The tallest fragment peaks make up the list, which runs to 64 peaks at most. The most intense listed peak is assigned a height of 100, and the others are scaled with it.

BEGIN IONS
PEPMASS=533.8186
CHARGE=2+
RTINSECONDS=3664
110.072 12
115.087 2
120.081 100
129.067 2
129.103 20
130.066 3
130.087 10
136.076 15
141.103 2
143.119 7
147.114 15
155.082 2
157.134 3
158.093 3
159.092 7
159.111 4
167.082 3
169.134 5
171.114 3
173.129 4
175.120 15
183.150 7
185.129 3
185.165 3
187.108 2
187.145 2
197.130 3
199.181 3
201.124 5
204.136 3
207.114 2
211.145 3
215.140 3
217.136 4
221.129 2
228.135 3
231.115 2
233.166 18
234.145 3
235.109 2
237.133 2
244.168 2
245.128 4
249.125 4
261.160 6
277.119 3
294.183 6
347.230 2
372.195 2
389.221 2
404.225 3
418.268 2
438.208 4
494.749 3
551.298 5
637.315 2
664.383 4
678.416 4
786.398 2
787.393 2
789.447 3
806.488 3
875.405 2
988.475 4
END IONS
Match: FLQFLALSK (firm, 99%)
Mods: none; Formula: C53H83N11O12; Precursor mass error: +0.4 ppm; Intensity explained: 52%; Cleavages seen: 6 of 8; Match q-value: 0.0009
Marked peaks:
| m/z | ion |
|---|---|
| 147.114 | y1 |
| 234.145 | y2 |
| 347.230 | y3 |
| 418.268 | y4 |
| 678.416 | y6 |
| 806.488 | y7 |
| 261.160 | b2 |
| 389.221 | b3 |
| 129.103 | y1-H2O |
| 130.087 | y1-NH3 |
| 201.124 | y4-NH3++ |
| 789.447 | y7-NH3 |
| 372.195 | b3-NH3 |
| 233.166 | a2 |
| 157.134 | internal LA-CO |
| 185.129 | internal LA |
| 120.081 | Imm-F |
Likely interfering peptide: VHTDHGEVIVADVVLFATGR (4+), giving y1 175.120, b2 237.133, y4 404.225, y5 551.298, y6 664.383, b8 875.405

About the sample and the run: Enzyme: trypsin. Fragmentation mode: HCD.